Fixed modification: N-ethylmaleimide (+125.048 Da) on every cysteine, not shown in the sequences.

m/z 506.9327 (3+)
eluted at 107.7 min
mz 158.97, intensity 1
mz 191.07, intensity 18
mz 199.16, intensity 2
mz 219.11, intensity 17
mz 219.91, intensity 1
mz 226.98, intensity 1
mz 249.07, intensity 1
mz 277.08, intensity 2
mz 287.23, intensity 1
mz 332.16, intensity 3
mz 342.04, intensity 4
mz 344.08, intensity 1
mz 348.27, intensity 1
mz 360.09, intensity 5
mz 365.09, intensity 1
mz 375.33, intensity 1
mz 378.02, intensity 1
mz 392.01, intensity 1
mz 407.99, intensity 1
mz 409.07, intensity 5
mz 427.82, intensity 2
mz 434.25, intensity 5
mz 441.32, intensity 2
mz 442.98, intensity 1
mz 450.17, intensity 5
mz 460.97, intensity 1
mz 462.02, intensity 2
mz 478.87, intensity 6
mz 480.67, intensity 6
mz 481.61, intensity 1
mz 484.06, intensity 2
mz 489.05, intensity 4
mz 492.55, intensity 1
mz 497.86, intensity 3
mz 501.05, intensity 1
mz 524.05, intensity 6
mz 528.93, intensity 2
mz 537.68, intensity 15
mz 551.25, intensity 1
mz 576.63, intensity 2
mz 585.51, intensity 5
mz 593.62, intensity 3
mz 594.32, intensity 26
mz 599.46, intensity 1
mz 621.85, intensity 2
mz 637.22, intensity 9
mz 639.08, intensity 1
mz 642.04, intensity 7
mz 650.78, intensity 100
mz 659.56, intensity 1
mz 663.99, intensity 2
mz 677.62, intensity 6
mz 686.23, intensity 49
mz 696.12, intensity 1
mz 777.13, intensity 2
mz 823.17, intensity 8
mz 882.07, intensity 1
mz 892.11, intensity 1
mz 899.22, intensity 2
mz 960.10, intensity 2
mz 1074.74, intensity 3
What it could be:
1) FALLNHWLDSFR (confident)
Modifications: none | Molecular formula: C73H103N19O17 | Monoisotopic mass: 1517.7779 Da | Precursor mass error: -1.1 ppm | Intensity explained: 72% | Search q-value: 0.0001 | Precursor neutral mass: 1517.776 Da
Ion assignments: y(3)+ = 409.07, y(4)+ = 524.05, y(5)+ = 637.22, y(6)+ = 823.17, y(7)++ = 480.67, y(8)++ = 537.68, y(9)++ = 594.32, y(10)++ = 650.78, y(10)+++ = 434.25, y(11)++ = 686.23, b(2)+ = 219.11, b(3)+ = 332.16, a(2)+ = 191.07

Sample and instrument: Digested with trypsin. The instrument in this experiment was Orbitrap Fusion Lumos; ions were fragmented by HCD. Fragment m/z values are accurate only to about 0.5.